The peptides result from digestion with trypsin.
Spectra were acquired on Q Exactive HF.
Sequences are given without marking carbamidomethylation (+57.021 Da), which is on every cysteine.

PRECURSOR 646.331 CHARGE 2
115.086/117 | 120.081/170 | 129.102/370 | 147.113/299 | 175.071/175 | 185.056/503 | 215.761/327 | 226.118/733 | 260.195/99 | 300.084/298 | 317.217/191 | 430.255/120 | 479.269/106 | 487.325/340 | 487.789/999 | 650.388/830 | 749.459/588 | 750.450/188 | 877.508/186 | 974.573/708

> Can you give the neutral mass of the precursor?
From (m/z − 1.00728) × 2 we get 1290.647 Da.

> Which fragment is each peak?
y1 147.11
y2 260.20
y3 317.22
y5 487.33
y6 650.39
y7 749.46
y8 877.51
y9 974.57
y9^2+ 487.79
y1-H2O 129.10
y9-NH3^2+ 479.27
b2-H2O 185.06
b3-H2O 300.08
a2 175.07
int PQ 226.12

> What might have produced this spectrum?
1) DSDPQVYGLGIK 0.99

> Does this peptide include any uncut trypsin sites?
Count: 0.

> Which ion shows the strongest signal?
The ion y9^2+ accounts for m/z 487.789: the last 9 residues (PQVYGLGIK), charge 2+.